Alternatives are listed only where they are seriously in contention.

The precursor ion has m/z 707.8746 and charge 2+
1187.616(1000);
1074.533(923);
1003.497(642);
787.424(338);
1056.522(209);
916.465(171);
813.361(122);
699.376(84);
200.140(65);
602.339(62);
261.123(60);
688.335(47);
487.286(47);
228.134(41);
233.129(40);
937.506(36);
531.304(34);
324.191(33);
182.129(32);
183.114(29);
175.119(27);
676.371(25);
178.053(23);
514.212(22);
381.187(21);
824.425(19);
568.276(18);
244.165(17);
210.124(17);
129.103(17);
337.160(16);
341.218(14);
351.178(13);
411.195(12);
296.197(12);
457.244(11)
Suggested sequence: QVIASEGQAGLWR, probability 0.99
Elemental formula: C62H99N19O19; Error: -1.3 ppm; Cleavages seen: 8 of 12; Protein match: Envelope protein (LIP-36G2, O24451); Protein's organism: Chlamydomonas reinhardtii; Observed mass: 1413.735 Da; Order not shown by the fragments: Q1-V2, G7-Q8, G10-W12
Fragment annotation:
y11 1187.616
y10 1074.533
y9 1003.497
y7 787.424
y10-H2O 1056.522
y8 916.465
a2 200.140
y5 602.339
b2 228.134
y4 531.304
b3-NH3 324.191
y1 175.119
b2-H2O 210.124
b3 341.218

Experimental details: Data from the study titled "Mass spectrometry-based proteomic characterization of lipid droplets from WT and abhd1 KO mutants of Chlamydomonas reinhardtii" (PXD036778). The sample was taken from Chlamydomonas reinhardtii. Experimental condition: material: isolated lipid droplets; treatment: nitrogen starvation; genotype: wild type. enzyme=trypsin. Instrument of acquisition: Q Exactive HF.